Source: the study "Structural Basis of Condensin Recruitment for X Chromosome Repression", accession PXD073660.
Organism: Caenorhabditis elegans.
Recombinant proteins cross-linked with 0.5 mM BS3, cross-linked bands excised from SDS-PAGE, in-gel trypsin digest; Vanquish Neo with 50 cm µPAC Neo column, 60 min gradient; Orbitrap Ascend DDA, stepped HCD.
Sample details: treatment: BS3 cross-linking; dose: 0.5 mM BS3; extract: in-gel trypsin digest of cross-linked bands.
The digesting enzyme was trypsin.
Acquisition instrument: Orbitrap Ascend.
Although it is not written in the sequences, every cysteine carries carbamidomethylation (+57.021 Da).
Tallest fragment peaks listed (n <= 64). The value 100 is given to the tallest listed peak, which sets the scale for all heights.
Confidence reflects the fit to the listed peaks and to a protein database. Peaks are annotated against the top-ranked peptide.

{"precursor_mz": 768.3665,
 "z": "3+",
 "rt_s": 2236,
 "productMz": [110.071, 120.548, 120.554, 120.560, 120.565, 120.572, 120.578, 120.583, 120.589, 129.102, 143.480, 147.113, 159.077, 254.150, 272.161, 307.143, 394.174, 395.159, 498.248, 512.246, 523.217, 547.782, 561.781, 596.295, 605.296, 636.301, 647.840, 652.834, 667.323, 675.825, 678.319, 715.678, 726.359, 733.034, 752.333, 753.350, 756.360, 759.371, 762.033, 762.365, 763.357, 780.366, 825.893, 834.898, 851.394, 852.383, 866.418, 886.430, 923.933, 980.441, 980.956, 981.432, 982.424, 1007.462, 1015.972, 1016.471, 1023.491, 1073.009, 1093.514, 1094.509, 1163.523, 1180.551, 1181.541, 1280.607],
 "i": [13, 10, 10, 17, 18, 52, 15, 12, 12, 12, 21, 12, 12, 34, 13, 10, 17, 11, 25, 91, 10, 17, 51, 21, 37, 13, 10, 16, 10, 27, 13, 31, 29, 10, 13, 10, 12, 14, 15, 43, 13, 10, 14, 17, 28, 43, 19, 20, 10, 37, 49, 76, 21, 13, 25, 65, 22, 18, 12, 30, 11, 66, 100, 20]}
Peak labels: 147.113 -> y1 +K | 307.143 -> y2 +C | 394.174 -> y3 +S | 523.217 -> y4 +Q[Deamidated] | 636.301 -> y5 +I | 852.383 -> y7 +SE | 981.432 -> y8 +E | 1094.509 -> y9 +I | 1181.541 -> y10 +S | 1280.607 -> y11 +V | 866.418 -> y15 2+ | 923.933 -> y16 2+ +D | 980.956 -> y17 2+ +N | 1016.471 -> y18 2+ +A | 1073.009 -> y19 2+ +I | 715.678 -> y19 3+ | 159.077 -> b2 +GT | 272.161 -> b3 +I | 886.430 -> b9 | 1023.491 -> b10 +H | 512.246 -> b10 2+ | 561.781 -> b11 2+ +V | 605.296 -> b12 2+ +S | 726.359 -> b14 2+ +IE | 129.102 -> y1-H2O | 1163.523 -> y10-H2O | 1007.462 -> y18-H2O 2+ | 254.150 -> b3-H2O | 596.295 -> b12-H2O 2+ | 652.834 -> b13-H2O 2+ | 825.893 -> b16-NH3 2+ | 762.365 -> prec-H2O 3+ | 110.071 -> H immonium
Peptide matches:
1. GTIANDKGEHVSIESEIQ[Deamidated]SCK (confidence 0.98)
Mods: deamidation on Q18; Formula: C94H155N27O38S; Bonds covered: 16 of 20; Source protein: Mitotic chromosome and X-chromosome-associated protein mix-1 (mix-1, Q09591); Residues: 385-405; Stretches of unproven order: G1-T2, K7-E9, S15-E16